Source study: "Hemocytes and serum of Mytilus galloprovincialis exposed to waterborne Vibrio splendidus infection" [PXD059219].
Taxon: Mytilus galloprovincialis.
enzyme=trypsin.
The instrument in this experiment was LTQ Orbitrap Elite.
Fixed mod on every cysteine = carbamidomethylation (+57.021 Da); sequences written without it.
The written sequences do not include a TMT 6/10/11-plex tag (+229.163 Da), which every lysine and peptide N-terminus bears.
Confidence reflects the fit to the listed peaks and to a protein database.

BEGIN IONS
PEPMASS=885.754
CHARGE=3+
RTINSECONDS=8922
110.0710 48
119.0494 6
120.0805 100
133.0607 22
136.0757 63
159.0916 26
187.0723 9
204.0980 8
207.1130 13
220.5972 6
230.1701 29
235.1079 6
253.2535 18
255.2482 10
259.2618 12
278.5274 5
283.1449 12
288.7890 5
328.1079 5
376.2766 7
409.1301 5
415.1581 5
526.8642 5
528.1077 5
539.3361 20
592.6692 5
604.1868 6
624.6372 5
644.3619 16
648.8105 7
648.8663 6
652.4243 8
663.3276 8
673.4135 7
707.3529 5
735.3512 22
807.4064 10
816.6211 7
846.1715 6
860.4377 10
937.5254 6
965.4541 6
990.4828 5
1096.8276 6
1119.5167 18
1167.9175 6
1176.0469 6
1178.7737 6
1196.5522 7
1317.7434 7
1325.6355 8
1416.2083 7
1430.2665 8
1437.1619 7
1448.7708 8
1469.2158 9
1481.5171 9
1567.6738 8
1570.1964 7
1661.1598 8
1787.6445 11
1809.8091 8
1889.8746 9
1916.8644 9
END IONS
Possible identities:
1. WIDTDRDGHINGNEFAAFYAN, 0.70
Observed mass: 2654.240 Da
Fragment assignments:
  110.0710 imm(H)
  120.0805 imm(F)
  133.0607 y1
  136.0757 imm(Y)
  159.0916 imm(W)
  187.0723 y2-NH3
  204.0980 y2
  207.1130 internal YA-CO
  230.1701 whole tag
  235.1079 internal YA
  415.1581 internal NGNE
  644.3619 b3
  663.3276 b9(2+)
  860.4377 b5
  1325.6355 b9